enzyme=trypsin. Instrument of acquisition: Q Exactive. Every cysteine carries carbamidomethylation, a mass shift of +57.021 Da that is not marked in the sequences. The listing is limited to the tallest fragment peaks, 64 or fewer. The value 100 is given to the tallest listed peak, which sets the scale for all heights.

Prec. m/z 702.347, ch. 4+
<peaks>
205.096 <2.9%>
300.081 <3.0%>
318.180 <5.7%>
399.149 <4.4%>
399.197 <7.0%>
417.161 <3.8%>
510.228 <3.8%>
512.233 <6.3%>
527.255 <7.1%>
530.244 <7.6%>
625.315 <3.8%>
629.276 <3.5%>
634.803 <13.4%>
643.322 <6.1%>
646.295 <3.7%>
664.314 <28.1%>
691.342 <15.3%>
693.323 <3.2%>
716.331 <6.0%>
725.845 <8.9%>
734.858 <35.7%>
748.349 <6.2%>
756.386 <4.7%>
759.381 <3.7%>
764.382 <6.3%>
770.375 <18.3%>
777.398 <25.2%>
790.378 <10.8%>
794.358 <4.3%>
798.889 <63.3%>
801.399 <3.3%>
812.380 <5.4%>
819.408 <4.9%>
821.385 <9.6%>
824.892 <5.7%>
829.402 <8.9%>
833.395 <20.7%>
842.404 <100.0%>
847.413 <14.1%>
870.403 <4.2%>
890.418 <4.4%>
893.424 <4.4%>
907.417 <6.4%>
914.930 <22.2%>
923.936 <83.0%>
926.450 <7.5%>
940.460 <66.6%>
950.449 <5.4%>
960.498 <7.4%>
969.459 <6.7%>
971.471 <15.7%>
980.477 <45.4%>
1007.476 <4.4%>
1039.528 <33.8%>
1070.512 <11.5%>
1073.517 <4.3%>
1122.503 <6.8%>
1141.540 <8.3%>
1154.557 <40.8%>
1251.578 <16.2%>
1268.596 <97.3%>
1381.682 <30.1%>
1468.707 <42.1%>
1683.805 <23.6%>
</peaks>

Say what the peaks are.
399.197 y3 +HDK, 527.255 y4 +Q, 664.314 y5 +H, 777.398 y6 +L, 940.460 y7 +Y, 1039.528 y8 +V, 1154.557 y9 +D, 1268.596 y10 +N, 634.803 y10++, 1381.682 y11 +L, 691.342 y11++, 1468.707 y12 +S, 734.858 y12++, 770.375 y13++ +A, 798.889 y14++ +G, 1683.805 y15 +S, 842.404 y15++, 923.936 y16++ +Y, 980.477 y17++ +L, 1073.517 y19++ +SV, 205.096 b2 +GF, 318.180 b3 +I, 748.349 b7, 847.413 b8 +V, 960.498 b9 +L, 510.228 y4-NH3, 759.381 y6-H2O, 1251.578 y10-NH3, 790.378 y14-NH3++, 833.395 y15-H2O++, 914.930 y16-H2O++, 971.471 y17-H2O++, 829.402 b8-H2O, 417.161 internal-DDSV

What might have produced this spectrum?
GFIIDDSVLYSGASLNDVYLHQHDK
Est. probability: 0.99
Lower-ranked matches: none found

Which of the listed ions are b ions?
b2, b3, b7, b8 and b9.

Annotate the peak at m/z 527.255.
The signal at m/z 527.255 corresponds to y4, namely the last 4 residues (QHDK), charge 1+.

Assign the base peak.
m/z 842.404 is assigned as y15++, that is, the last 15 residues (SGASLNDVYLHQHDK), charge 2+.

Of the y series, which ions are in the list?
y3, y4, y5, y6, y7, y8, y9, y10, y11, y12, y13, y14, y15, y16, y17 and y19.